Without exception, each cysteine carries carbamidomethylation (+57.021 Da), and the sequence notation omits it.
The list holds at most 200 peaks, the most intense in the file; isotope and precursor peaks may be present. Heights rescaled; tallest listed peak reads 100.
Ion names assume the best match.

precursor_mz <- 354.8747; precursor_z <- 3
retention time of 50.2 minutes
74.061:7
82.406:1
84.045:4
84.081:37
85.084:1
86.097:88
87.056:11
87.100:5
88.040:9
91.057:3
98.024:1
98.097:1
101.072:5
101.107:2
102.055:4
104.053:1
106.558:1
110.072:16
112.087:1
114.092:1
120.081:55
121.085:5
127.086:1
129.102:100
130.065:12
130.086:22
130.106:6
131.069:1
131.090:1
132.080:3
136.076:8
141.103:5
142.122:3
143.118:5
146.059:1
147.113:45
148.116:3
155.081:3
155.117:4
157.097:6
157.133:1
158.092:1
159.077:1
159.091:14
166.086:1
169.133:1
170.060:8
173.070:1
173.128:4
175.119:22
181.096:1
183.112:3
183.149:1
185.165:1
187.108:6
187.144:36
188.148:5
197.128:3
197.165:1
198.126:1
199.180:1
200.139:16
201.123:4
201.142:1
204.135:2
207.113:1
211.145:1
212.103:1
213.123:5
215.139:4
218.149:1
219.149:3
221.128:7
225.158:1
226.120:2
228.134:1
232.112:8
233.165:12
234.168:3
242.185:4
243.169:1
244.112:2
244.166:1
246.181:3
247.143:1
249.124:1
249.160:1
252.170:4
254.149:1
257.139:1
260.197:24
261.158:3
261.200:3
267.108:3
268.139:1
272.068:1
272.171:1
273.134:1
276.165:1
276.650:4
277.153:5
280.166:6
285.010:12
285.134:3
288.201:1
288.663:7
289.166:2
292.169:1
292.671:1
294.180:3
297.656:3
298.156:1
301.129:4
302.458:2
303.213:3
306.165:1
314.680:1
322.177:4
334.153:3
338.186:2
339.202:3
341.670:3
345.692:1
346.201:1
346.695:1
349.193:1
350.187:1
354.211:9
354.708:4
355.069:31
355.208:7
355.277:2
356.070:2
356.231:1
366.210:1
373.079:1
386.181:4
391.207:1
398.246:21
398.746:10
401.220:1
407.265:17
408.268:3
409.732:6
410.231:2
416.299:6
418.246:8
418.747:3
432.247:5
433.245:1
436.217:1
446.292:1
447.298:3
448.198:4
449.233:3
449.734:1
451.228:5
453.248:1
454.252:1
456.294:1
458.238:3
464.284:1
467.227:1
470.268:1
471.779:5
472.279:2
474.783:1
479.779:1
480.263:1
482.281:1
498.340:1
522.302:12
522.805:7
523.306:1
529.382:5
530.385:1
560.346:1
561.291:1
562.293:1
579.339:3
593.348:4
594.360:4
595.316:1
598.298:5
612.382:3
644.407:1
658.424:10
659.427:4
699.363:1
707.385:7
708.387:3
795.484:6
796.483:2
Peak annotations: y1²⁺ = 74.061 | immonium K-NH3 = 84.081 | immonium K-NH3 M+1 = 85.084 | immonium L/I = 86.097 | a1 = 87.056 | immonium L/I M+1 = 87.100 | immonium K = 101.107 | immonium F = 120.081 | immonium F M+1 = 121.085 | y1-H2O = 129.102 | y1-NH3 = 130.086 | y1-H2O M+1 = 130.106 | y1-NH3 M+1 = 131.090 | y1 = 147.113 | y1 M+1 = 148.116 | immonium W = 159.091 | a2 = 200.139 | a2 M+1 = 201.142 | y3²⁺ = 204.135 | b2 = 228.134 | y2-H2O = 242.185 | y2-NH3 = 243.169 | y2 = 260.197 | y2 M+1 = 261.200 | y4-NH3²⁺ = 288.663 | y4-NH3²⁺ M+1 = 289.166 | b3-NH3 = 339.202 | parent-NH3³⁺ = 349.193 | IKN internal = 356.231 | y3 = 407.265 | y3 M+1 = 408.268 | y6-NH3²⁺ = 409.732 | y6-NH3²⁺ M+1 = 410.231 | y6²⁺ = 418.246 | y6²⁺ M+1 = 418.747 | NWF internal = 448.198 | b4-NH3 = 453.248 | b4 = 470.268 | y7²⁺ = 474.783 | y4 = 593.348 | y5 = 707.385 | y5 M+1 = 708.387
Peptide call: NIKNWFIK (confidence 99%)
Modified residues: none | Elemental formula: C52H79N13O11 | Monoisotopic mass: 1061.6022 Da | Explained intensity: 49% | Backbone bonds with an ion: 7 of 7 | Protein: V-type proton ATPase subunit a (100116803, A0A7M7H6T3) | Organism: Nasonia vitripennis | Neutral mass: 1061.602 Da

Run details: Organism(s): Nasonia vitripennis. Peptides were produced with trypsin as the protease. Mass spectrometer used: Q Exactive HF.